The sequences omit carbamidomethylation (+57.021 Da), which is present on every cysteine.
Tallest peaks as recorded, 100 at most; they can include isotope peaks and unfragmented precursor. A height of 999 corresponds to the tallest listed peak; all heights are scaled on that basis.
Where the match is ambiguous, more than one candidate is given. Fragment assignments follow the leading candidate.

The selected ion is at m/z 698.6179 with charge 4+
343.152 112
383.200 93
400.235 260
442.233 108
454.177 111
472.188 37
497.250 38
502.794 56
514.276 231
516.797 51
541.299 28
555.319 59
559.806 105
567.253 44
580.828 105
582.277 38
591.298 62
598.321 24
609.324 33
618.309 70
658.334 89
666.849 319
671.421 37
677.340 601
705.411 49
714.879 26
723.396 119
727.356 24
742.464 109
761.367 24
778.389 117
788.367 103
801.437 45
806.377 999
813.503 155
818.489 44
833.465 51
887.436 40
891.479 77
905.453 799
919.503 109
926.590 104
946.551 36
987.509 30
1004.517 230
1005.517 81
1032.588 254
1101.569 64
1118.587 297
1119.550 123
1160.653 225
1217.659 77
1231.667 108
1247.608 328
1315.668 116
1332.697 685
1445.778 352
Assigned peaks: y3 400.24, y4 514.28, y5 677.34, y6 806.38, y7 905.45, y8 1004.52, y9 1119.55, y11 1247.61, b4 442.23, b5 555.32, b8 919.50, b9 1032.59, b9²⁺ 516.80, b10 1160.65, b10²⁺ 580.83, b11 1217.66, b12 1332.70, b12²⁺ 666.85, b13 1445.78, b13²⁺ 723.40, b15²⁺ 801.44, y3-NH3 383.20, y4-NH3 497.25, y6-H2O 788.37, y7-H2O 887.44, b12-NH3 1315.67, b12-NH3²⁺ 658.33, b13-NH3²⁺ 714.88, y8 13C 1005.52
Best match: DVLNILHNLQGDLVGADVVEYNPQR - near certain, 99%
Error: +4.5 ppm

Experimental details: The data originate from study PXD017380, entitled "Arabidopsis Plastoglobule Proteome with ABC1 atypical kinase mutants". Derived from Arabidopsis thaliana. Sample conditions: strain: Col-0; time: 2.5 weeks growth; medium: soil, 16 hour photoperiod. Proteins were cut into peptides with trypsin. Which instrument? Q Exactive.